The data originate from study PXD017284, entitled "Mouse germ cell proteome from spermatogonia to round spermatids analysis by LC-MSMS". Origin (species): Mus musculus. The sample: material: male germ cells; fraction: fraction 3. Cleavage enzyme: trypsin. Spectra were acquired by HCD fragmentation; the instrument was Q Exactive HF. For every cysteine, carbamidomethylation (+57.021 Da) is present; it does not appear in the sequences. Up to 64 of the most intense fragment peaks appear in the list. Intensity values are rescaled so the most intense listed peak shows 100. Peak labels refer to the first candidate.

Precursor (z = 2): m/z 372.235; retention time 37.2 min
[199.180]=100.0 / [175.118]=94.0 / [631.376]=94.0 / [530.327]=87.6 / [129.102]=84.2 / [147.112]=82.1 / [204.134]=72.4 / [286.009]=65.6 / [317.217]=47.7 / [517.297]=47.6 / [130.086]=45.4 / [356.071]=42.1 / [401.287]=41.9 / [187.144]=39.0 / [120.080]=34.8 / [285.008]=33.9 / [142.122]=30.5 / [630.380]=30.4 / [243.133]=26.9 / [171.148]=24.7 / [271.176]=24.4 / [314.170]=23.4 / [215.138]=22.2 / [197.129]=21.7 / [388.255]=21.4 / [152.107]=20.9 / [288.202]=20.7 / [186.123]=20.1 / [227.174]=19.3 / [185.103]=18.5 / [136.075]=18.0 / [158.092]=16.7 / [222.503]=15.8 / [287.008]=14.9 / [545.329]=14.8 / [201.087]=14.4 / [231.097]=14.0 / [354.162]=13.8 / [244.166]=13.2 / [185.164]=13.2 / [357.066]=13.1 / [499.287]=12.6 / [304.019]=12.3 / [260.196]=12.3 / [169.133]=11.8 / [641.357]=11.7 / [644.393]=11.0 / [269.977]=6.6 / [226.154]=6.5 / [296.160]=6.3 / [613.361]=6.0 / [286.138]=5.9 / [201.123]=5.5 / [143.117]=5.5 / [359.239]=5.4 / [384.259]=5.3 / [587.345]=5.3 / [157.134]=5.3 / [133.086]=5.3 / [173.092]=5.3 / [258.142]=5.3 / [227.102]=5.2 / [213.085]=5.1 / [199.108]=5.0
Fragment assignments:
| m/z | ion |
|---|---|
| 147.11 | y1 +K |
| 204.13 | y2 +G |
| 317.22 | y3 +L |
| 388.26 | y4 +A |
| 517.30 | y5 +E |
| 630.38 | y6 +I |
| 227.17 | b2 +II |
| 129.10 | y1-H2O |
| 130.09 | y1-NH3 |
| 186.12 | y2-H2O |
| 499.29 | y5-H2O |
| 199.18 | a2 |
| 296.16 | internal IEA-H2O |
| 314.17 | internal IEA |
Rank 1: IIEALGK
Posterior probability: 60%
Other candidates: LLEALGK (confidence 40%)
Measured neutral mass: 742.455 Da